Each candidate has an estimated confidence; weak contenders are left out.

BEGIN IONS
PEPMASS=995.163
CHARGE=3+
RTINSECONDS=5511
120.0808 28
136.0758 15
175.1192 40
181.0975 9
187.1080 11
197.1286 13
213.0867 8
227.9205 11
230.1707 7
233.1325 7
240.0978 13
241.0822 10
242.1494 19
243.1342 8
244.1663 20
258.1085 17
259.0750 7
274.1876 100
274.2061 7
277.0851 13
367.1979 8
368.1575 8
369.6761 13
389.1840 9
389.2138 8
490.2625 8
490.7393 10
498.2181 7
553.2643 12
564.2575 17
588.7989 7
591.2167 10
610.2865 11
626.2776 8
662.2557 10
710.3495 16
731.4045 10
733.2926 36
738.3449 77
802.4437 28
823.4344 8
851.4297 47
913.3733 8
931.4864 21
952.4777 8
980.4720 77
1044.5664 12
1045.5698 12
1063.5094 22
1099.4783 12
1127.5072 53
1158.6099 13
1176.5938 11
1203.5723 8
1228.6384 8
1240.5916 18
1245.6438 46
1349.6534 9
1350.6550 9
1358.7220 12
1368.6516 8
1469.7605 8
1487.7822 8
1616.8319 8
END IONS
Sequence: [TMT6plex]-YC[Carbamidomethyl]GQLQ[Deamidated]M[Oxidation]IQEQISNLEAQITDVR
Reliability: confident
Formula: C123[13C]4H208N33[15N]O44S2
Theoretical neutral mass: 2982.4630 Da
Intensity explained: 70%
Annotated peaks: 136.0758 (imm(Y)); 175.1192 (y1+); 230.1707 (tag ion); 240.0978 (int(QE-H2O)); 242.1494 (int(QL)); 243.1342 (int(LQ[Deamidated])); 258.1085 (int(QE)); 274.1876 (y2+); 277.0851 (int(Q[Deamidated]M[Oxidation])); 389.1840 (int(M[Oxidation]IQ)); 389.2138 (y3+); 490.2625 (y4+); 553.2643 (b2+); 610.2865 (b3+); 710.3495 (a4+); 731.4045 (y6+); 738.3449 (b4+); 802.4437 (y7+); 823.4344 (a5+); 851.4297 (b5+); 931.4864 (y8+); 952.4777 (a6+); 980.4720 (b6+); 1044.5664 (y9+); 1045.5698 (y9+ isotope); 1063.5094 (b7-CH4SO+); 1127.5072 (b7+); 1158.6099 (y10+); 1176.5938 (b8-CH4SO+); 1240.5916 (b8+); 1245.6438 (y11+); 1358.7220 (y12+); 1368.6516 (b9+); 1469.7605 (y13-NH3+)

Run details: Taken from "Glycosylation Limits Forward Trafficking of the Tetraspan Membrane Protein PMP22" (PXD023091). Material from Homo sapiens was analysed. Experimental condition: strain: HEK293; material: cell lysate; treatment: anti-myc co-immunoprecipitation (PMP22 bait); extract: anti-myc immunoprecipitate; method: TMT 6-plex, MudPIT LC-MS/MS. Peptides were generated by digestion with trypsin. These are HCD spectra.